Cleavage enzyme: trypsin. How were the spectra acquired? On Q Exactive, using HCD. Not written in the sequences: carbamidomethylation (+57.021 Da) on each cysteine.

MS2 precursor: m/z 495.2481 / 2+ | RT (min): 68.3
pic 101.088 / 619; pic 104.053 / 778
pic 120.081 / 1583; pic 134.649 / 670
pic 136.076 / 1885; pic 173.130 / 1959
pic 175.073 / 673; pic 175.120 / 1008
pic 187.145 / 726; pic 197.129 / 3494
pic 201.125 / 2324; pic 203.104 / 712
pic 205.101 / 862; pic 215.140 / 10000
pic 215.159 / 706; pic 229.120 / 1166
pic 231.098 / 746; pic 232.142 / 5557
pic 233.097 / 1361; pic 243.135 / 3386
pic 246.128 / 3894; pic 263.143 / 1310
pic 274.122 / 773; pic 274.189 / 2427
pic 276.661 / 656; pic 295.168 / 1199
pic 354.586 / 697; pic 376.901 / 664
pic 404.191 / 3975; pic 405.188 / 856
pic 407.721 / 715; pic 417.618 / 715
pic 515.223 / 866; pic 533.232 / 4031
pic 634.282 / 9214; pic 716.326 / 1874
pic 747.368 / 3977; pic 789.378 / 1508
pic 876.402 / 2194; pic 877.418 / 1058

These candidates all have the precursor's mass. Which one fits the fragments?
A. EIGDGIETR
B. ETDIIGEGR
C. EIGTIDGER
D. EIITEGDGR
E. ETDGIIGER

(D)
Matched b and y ion counts: 3 for A, 3 for B, 3 for C, 7 for D and 2 for E.

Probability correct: 0.99
Identified fragments: 175.12 y_1, 203.10 int(TE-CO), 215.14 a_2, 231.10 int(TE), 232.14 y_2, 243.14 b_2, 404.19 y_4, 515.22 y_5-H2O, 533.23 y_5, 634.28 y_6, 747.37 y_7